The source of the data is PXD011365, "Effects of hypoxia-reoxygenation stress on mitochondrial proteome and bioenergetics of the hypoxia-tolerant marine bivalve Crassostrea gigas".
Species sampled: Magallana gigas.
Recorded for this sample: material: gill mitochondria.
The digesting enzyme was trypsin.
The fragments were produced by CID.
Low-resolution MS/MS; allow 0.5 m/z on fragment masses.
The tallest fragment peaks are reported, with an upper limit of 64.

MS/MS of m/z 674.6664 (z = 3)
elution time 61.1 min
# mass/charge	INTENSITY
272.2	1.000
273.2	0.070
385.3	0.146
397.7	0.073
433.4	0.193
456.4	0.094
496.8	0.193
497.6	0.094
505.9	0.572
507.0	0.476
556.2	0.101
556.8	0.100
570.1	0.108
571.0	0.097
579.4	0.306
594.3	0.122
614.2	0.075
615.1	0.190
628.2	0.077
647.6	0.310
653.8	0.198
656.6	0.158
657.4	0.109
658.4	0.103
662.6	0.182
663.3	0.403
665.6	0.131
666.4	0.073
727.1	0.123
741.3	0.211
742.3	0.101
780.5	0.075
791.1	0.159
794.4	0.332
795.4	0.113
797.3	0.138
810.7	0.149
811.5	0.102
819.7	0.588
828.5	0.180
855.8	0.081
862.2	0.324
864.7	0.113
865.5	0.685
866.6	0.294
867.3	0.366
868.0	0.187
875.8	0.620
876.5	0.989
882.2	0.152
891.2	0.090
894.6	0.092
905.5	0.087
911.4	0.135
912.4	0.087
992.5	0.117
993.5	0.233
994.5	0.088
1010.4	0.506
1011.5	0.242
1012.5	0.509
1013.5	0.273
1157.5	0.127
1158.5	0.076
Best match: QLAEQNLNVFAM[+15.9949]DM[+15.9949]IPR
Assignment confidence: very high, 99%
Close rivals: none in contention
Modified residues: oxidation on M12 and oxidation on M14; Calculated mass: 2020.9710 Da; Explained intensity: 52%; Observed mass: 2020.977 Da
Identified fragments:
272.2: y2
385.3: y3
794.4: y6
397.7: y6^2+
865.5: y7
433.4: y7^2+
1012.5: y8
556.2: y9^2+
727.1: y12^2+
791.1: y13^2+
855.8: y14^2+
891.2: y15^2+
797.3: b7
911.4: b8
456.4: b8^2+
505.9: b9^2+
1157.5: b10
579.4: b10^2+
615.1: b11^2+
819.7: b14^2+
875.8: b15^2+
780.5: b7-NH3
992.5: b9-H2O
496.8: b9-H2O^2+
795.4: y6 isotope
866.6: y7 isotope
912.4: b8 isotope
1013.5: y8 isotope
1158.5: b10 isotope